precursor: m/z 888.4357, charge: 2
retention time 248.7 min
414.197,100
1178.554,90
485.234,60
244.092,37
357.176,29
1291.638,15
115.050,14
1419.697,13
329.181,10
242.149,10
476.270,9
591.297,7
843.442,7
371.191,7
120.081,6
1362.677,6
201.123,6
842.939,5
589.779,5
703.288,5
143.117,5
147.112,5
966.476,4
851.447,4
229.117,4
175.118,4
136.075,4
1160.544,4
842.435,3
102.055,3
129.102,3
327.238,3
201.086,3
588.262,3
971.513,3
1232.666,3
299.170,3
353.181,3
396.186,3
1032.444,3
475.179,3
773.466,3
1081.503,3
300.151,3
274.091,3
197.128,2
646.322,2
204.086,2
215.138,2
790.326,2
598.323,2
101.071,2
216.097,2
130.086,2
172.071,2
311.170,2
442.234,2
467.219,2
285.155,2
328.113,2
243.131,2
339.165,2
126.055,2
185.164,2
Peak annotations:
y1 +K 147.112
y4 +SLE 476.270
y5 +D 591.297
y7 +FI 851.447
y8 +D 966.476
y9 +D 1081.503
y10 +P 1178.554
y10++ 589.779
y11 +L 1291.638
y11++ 646.322
y12 +A 1362.677
y13 +G 1419.697
b1 +(carb)-A 115.050
b2 +E 244.092
b3 +L 357.176
b4 +G 414.197
b5 +A 485.234
b6 +L 598.323
y1-H2O 129.102
y1-NH3 130.086
y10-H2O 1160.544
b3-H2O 339.165
b4-H2O 396.186
b5-H2O 467.219
a2 216.097
a3 329.181
SL internal 201.123
EL-CO internal 215.138
ID internal 229.117
LGA internal 242.149
EL internal 243.131
PDD internal 328.113
ELGA internal 371.191
PDDF internal 475.179
PDDFI internal 588.262
PDDFID internal 703.288
imm. E 102.055
imm. F 120.081
Proposed peptide: (carb)-AELGALPDDFIDSLEK
Chance of being right: 0.99
Formula: C78H122N18O29; Calculated monoisotopic mass: 1774.8625 Da; Precursor error: -3.2 ppm; Matched intensity: 86%; Organism: Homo sapiens

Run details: Taxonomy: Homo sapiens. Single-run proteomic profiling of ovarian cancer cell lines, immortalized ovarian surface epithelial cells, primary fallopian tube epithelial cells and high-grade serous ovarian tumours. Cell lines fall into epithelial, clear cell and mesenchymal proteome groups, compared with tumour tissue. Sample details: material: cell line; strain: 59M. Protease: trypsin. Frag. method: HCD.